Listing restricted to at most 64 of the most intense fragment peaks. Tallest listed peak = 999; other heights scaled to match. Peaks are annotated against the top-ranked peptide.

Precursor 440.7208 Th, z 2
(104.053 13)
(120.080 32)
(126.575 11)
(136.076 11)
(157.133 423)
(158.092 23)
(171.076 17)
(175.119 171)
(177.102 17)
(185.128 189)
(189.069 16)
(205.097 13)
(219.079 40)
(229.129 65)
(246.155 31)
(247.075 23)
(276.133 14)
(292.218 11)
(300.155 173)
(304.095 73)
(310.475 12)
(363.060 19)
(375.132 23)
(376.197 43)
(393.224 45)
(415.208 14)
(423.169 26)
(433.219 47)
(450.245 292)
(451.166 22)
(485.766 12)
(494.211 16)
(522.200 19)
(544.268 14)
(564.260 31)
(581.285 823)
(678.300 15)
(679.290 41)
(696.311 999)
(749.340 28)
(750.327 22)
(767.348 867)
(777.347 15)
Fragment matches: 104.053 = Imm-M, 120.080 = Imm-F, 157.133 = a2, 158.092 = y1-NH3, 175.119 = y1, 177.102 = int(GF-CO), 185.128 = b2, 189.069 = int(MG), 205.097 = int(GF), 219.079 = int(DM-CO), 229.129 = y2-NH3, 246.155 = y2, 247.075 = int(DM), 276.133 = int(GFA), 300.155 = b3, 304.095 = int(DMG), 375.132 = int(ADMG), 376.197 = y3-NH3, 393.224 = y3, 433.219 = y4-NH3, 450.245 = y4, 451.166 = int(DMGF), 564.260 = y5-NH3, 581.285 = y5, 678.300 = y6-H2O, 679.290 = y6-NH3, 696.311 = y6, 749.340 = y7-H2O, 750.327 = y7-NH3, 767.348 = y7
Possible identities: {"IADMGFAR": "confident"}
Mods: none | Molecular formula: C38H61N11O11S | Precursor neutral mass: 879.427 Da | Residues whose order the peaks leave open: none

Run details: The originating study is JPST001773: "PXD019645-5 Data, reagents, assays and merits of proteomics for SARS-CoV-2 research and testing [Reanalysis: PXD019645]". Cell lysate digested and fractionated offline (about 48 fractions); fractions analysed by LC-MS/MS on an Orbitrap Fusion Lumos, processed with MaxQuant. Digestion was done with trypsin. MS instrument: Orbitrap Fusion Lumos.